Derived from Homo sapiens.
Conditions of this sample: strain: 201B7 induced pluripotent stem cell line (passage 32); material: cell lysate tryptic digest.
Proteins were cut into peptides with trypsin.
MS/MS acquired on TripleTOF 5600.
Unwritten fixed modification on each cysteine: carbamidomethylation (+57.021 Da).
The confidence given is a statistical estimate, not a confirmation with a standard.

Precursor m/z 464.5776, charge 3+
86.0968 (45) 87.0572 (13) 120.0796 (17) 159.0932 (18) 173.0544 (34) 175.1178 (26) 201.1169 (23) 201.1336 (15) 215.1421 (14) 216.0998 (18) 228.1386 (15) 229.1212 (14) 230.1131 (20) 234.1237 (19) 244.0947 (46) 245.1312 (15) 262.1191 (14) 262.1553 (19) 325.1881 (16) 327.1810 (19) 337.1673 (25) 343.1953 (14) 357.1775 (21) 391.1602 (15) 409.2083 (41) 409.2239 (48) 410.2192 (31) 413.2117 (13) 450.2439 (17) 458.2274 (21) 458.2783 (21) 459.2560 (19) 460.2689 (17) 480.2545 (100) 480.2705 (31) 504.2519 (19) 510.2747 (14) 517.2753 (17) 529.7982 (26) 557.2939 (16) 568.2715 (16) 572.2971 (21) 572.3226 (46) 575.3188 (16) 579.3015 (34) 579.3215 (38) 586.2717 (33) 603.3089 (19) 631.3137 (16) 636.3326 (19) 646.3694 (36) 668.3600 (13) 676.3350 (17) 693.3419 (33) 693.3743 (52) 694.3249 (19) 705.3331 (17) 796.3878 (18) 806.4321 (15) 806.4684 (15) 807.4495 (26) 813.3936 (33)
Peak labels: 175.1178 [y1] | 262.1553 [y2] | 409.2239 [y3] | 480.2545 [y4] | 579.3215 [y5] | 693.3743 [y6] | 173.0544 [b2] | 244.0947 [b3] | 357.1775 [b4] | 458.2274 [b5] | 586.2717 [b6] | 676.3350 [y6-NH3] | 568.2715 [b6-H2O] | 796.3878 [b8-NH3] | 216.0998 [a3] | 325.1881 [int LTQ-H2O] | 343.1953 [int LTQ] | 86.0968 [imm(L/I)] | 120.0796 [imm(F)]
Hits:
1. DGALTQLNVAFSR - 99%
Mods: none
Chemical formula: C60H98N18O20
Calculated mass: 1390.7205 Da
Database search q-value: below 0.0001
Protein match: NADPH--cytochrome P450 reductase (POR, P16435)
Species: Homo sapiens
Observed mass: 1390.711 Da
Residues the ladder does not order: D1-G2